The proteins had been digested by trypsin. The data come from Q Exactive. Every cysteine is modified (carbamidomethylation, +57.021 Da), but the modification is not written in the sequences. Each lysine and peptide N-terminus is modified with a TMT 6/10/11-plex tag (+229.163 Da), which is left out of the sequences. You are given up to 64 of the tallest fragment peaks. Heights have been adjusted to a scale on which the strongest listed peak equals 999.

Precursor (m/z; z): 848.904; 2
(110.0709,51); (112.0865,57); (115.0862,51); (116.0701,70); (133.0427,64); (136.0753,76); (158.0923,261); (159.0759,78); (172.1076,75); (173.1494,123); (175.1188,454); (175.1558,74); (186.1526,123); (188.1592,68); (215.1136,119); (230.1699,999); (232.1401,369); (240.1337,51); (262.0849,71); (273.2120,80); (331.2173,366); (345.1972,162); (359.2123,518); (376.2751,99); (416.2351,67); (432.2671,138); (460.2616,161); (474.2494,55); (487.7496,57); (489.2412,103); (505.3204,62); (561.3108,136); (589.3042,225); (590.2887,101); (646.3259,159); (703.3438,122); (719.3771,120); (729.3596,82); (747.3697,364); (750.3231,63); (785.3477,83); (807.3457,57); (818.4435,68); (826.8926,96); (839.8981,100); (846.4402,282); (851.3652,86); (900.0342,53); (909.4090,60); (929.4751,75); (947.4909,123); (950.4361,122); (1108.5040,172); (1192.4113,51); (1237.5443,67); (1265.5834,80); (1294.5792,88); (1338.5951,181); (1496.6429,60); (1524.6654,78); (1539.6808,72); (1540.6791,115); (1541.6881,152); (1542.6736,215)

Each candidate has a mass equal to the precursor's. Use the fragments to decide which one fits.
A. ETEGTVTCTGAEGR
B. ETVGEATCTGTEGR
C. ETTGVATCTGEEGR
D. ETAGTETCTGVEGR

The answer is A, ETEGTVTCTGAEGR. Tally of matched b and y ions: 18 for A, 6 for B, 7 for C and 6 for D.

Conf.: 0.99
Marked peaks:
- tag ion, 230.1699
- b1, 359.2123
- y1, 175.1188
- y2, 232.1401
- a1, 331.2173
- b5, 747.3697
- b6, 846.4402
- y1-NH3, 158.0923
- b3, 589.3042
- y13, 1338.5951
- y11, 1108.5040
- b2, 460.2616
- b4, 646.3259
- a2, 432.2671
- a3, 561.3108
- b7, 947.4909
- y9, 950.4361
- a5, 719.3771
- y2-NH3, 215.1136
- y5, 489.2412
- y6, 590.2887
- precursor-H2O 2+, 839.8981
- y8, 851.3652
- b5-H2O, 729.3596
- b10, 1265.5834
- internal-GT, 159.0759
- b7-H2O, 929.4751
- internal-TC, 262.0849
- a6, 818.4435
- y12, 1237.5443
- immonium C(cam), 133.0427
- y7, 750.3231
- immonium R-NH3, 112.0865